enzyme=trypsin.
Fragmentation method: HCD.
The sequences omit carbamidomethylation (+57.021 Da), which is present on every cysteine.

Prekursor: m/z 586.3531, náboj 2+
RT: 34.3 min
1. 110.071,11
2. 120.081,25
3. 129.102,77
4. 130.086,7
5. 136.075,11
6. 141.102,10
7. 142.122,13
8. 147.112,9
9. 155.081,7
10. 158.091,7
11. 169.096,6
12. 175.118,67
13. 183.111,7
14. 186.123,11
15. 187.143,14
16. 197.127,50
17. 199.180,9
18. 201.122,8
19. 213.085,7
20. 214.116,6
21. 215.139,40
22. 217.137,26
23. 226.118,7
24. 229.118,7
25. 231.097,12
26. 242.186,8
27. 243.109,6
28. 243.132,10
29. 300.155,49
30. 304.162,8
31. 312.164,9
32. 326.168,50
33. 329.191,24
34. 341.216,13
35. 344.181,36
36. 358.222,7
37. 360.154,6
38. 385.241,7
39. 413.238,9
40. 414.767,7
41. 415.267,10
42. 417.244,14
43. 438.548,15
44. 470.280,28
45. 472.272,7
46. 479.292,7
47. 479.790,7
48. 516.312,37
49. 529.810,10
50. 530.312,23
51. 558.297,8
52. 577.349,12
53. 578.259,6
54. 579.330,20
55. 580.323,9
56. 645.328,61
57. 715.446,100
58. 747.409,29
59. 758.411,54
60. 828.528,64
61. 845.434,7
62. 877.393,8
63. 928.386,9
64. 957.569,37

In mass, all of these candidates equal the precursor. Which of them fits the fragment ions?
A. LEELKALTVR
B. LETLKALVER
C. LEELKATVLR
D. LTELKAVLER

(D)
b and y ions that find a matching peak: 3 for A, 11 for B, 3 for C and 13 for D.

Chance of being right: 99%
Peak labels: [(715.446, "y6"), (175.118, "y1"), (828.528, "y7"), (326.168, "b3-H2O"), (197.127, "b2-H2O"), (215.139, "b2"), (957.569, "y8"), (516.312, "y4"), (344.181, "b3"), (470.280, "y8-H2O²⁺"), (187.143, "a2"), (417.244, "y3"), (577.349, "precursor-H2O²⁺"), (231.097, "internal TE"), (529.810, "y9²⁺"), (243.132, "internal EL"), (413.238, "internal AVLE"), (242.186, "internal LK"), (304.162, "y2"), (472.272, "internal TELK"), (414.767, "y7²⁺"), (158.091, "y1-NH3"), (479.790, "y8²⁺ isotope"), (358.222, "y6²⁺"), (213.085, "internal TE-H2O"), (479.292, "y8²⁺")]